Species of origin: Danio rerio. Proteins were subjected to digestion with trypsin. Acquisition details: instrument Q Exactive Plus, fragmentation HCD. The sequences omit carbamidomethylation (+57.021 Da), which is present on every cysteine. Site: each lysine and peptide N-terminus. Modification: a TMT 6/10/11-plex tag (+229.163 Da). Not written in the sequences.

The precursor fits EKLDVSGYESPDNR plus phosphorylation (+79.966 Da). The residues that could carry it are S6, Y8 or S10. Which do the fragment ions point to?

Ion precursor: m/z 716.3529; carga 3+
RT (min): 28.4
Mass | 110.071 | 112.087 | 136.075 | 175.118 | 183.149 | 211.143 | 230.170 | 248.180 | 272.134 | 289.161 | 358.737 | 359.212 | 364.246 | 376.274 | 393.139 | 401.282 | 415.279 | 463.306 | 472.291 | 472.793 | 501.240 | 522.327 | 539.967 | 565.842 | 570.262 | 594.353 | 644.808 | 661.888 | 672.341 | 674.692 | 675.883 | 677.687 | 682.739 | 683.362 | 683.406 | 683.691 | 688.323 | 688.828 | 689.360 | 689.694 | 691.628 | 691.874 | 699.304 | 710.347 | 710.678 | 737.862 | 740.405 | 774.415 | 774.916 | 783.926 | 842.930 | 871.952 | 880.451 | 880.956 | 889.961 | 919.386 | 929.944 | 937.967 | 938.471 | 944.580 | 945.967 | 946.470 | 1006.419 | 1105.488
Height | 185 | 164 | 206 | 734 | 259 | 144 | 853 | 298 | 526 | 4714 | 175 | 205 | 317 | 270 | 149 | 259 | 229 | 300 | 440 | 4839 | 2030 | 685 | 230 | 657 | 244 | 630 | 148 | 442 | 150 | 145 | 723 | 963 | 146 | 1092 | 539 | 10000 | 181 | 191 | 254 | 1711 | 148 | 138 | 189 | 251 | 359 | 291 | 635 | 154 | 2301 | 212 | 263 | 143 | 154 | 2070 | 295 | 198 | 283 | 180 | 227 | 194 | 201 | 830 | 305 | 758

The modified residue is S10: EKLDVSGYES[Phospho]PDNR. The modification must be on S10, not on Y8, to fit b8 2+ at 675.883 and b9 2+ at 740.405. Modification at S10 explains b6 2+ at 565.842, b8 2+ at 675.883 and b9 2+ at 740.405; modification at S6 does not.

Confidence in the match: 99%
Peak annotations:
112.09 immonium R-NH3
136.08 immonium Y
175.12 y1
230.17 whole tag
272.13 y2-NH3
289.16 y2
358.74 b2 2+
359.21 b1
415.28 b3 2+
472.79 b4 2+
501.24 y4
522.33 b5 2+
565.84 b6 2+
570.26 y5-H3PO4
594.35 b7 2+
675.88 b8 2+
683.69 parent-H3PO4 3+
699.30 y6-H3PO4
710.35 parent-H2O 3+
710.68 parent-NH3 3+
740.41 b9 2+
774.92 b10-H3PO4 2+
880.96 b12-H3PO4 2+
919.39 y8-H3PO4
929.94 b12 2+
944.58 b4
1006.42 y9-H3PO4
1105.49 y10-H3PO4